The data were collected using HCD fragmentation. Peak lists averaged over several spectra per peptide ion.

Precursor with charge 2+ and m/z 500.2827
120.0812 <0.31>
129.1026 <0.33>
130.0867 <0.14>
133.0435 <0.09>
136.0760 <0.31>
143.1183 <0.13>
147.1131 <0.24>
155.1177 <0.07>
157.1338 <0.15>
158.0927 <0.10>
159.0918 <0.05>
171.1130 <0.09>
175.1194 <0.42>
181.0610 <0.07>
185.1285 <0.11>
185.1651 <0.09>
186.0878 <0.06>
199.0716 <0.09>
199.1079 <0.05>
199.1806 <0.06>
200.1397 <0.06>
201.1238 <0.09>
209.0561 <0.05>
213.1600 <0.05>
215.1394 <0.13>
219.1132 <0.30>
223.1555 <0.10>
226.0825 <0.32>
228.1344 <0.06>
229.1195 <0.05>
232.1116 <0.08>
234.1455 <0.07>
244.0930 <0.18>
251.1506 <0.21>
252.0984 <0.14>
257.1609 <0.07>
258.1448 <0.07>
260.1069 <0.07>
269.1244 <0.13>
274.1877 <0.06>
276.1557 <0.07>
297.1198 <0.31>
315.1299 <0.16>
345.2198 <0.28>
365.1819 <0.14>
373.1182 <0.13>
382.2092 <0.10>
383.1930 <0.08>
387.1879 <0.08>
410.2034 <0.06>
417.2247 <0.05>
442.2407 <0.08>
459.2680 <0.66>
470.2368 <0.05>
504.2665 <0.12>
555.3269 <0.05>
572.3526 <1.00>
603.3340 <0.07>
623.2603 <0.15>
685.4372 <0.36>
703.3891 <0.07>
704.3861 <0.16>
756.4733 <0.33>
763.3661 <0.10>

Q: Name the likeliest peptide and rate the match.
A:
1) ENALINAVR (prob. 99%)

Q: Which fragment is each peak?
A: 175.12 -> y1; 274.19 -> y2; 459.27 -> y4; 572.35 -> y5; 685.44 -> y6; 756.47 -> y7; 244.09 -> b2; 315.13 -> b3; 158.09 -> y1-NH3; 257.16 -> y2-NH3; 442.24 -> y4-NH3; 555.33 -> y5-NH3; 226.08 -> b2-H2O; 297.12 -> b3-H2O; 410.20 -> b4-H2O; 143.12 -> AV-CO internal; 157.13 -> AL-CO internal; 171.11 -> AV internal; 185.13 -> AL internal; 186.09 -> NA internal; 200.14 -> IN-CO internal; 228.13 -> IN internal

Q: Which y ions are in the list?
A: y1, y2, y4, y5, y6 and y7.

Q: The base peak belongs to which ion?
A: m/z 572.3526 is labelled y5, which refers to the last 5 residues (INAVR), charge 1+.

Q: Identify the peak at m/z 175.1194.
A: That peak, m/z 175.1194, is y1: the last residue (R), charge 1+.

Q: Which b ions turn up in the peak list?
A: b2 and b3.